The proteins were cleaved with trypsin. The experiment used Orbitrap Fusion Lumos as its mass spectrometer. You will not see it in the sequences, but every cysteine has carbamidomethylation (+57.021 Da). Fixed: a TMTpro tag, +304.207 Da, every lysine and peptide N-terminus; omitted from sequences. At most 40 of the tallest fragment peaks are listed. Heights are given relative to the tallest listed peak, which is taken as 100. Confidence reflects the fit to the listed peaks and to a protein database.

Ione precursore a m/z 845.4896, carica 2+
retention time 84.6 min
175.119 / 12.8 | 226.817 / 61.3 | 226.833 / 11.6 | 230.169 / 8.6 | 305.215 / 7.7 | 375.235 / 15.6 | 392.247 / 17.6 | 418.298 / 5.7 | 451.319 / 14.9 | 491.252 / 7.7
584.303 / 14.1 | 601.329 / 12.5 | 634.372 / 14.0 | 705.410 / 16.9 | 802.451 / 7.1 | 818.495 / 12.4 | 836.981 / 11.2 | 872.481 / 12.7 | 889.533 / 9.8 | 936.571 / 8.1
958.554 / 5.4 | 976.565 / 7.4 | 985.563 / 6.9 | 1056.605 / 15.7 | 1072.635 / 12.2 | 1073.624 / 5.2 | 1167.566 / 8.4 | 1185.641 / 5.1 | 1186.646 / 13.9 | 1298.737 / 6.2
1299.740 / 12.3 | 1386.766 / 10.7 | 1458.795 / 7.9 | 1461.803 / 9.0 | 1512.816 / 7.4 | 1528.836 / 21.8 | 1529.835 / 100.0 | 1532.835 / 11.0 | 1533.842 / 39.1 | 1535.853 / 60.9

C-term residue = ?
R, arginine.

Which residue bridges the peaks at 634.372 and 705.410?
Between the peaks lies a gap of 71.038, matching alanine (A), for which the residue mass is 71.037.

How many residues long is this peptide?
A total of 13 residues.

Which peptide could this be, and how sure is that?
SIEALASLPESLR
Confidence: confident
Alternative assignments: n/a

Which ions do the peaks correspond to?
175.119 y1
305.215 cleaved tag
375.235 y3
392.247 b1
584.303 y5-NH3
601.329 y5
634.372 b3
705.410 b4
818.495 b5
836.981 precursor-NH3^2
872.481 y8
889.533 b6
958.554 b7-H2O
976.565 b7
985.563 y9
1056.605 y10
1185.641 y11
1298.737 y12

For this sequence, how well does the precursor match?
The theoretical value, m/z 845.4889, yields a relative error of +0.8 ppm.